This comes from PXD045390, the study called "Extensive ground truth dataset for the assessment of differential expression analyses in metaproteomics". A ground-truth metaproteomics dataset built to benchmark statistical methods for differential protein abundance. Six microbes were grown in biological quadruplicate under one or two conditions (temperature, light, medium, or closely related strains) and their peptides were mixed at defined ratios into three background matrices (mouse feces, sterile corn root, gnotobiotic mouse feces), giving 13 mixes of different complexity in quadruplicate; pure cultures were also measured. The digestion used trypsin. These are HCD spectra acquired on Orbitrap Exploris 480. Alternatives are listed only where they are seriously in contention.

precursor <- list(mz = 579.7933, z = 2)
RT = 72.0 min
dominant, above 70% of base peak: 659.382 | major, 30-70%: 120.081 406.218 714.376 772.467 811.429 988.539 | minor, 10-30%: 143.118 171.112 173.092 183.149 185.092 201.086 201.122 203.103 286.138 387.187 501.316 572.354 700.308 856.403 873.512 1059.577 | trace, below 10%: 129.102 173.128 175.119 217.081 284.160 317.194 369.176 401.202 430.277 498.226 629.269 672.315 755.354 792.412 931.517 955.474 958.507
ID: EAFPPDEVVR [probable, 90%]
Modifications: none
Explained intensity: 29%
Backbone bonds with an ion: 4 of 9
Measured neutral mass: 1157.572 Da
Peaks accounted for: 811.429 (y7); 120.081 (imm(F)); 406.218 (y7(2+)); 714.376 (y6); 201.086 (b2); 173.092 (a2); 175.119 (y1); 958.507 (y8)
Probably mixed in: VADTLSAAIAAR, 2+, precursor 579.83. Ions: 171.112 (b2); 286.138 (b3); 317.194 (y3); 387.187 (b4); 430.277 (y4); 501.316 (y5); 572.354 (y6); 659.382 (y7); 772.467 (y8); 873.512 (y9); 988.539 (y10); 1059.577 (y11)